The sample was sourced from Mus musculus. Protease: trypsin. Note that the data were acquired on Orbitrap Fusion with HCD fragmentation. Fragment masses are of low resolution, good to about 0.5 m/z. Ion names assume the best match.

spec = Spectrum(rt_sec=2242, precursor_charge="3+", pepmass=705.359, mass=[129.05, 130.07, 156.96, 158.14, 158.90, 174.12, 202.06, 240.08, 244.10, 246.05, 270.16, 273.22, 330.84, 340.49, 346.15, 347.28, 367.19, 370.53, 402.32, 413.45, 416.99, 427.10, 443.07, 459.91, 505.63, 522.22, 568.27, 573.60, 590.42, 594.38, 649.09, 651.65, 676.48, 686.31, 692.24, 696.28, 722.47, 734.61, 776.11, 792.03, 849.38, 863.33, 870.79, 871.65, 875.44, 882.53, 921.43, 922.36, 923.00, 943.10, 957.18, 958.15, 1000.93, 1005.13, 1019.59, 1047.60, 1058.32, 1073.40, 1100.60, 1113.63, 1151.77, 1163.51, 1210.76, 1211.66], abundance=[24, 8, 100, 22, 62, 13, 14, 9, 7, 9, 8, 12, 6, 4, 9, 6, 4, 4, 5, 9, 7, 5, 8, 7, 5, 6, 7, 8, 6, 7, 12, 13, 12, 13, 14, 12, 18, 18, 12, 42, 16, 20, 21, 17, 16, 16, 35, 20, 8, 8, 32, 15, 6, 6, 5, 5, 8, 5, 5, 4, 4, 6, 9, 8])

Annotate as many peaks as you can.
692.24 -> y5 | 863.33 -> y7 +GN | 1113.63 -> y9 +HI | 1210.76 -> y10 +P | 734.61 -> y12++ +EQ | 792.03 -> y13++ +D | 870.79 -> y15++ +SA | 921.43 -> y16++ +T | 957.18 -> y17++ +A | 202.06 -> b2 +NS | 273.22 -> b3 +A | 776.11 -> b8 | 129.05 -> y1-H2O | 443.07 -> b5-H2O | 174.12 -> a2 | 1211.66 -> y10 iso1

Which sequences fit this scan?
1. NSATSADEQPHIGNYRLLK | very high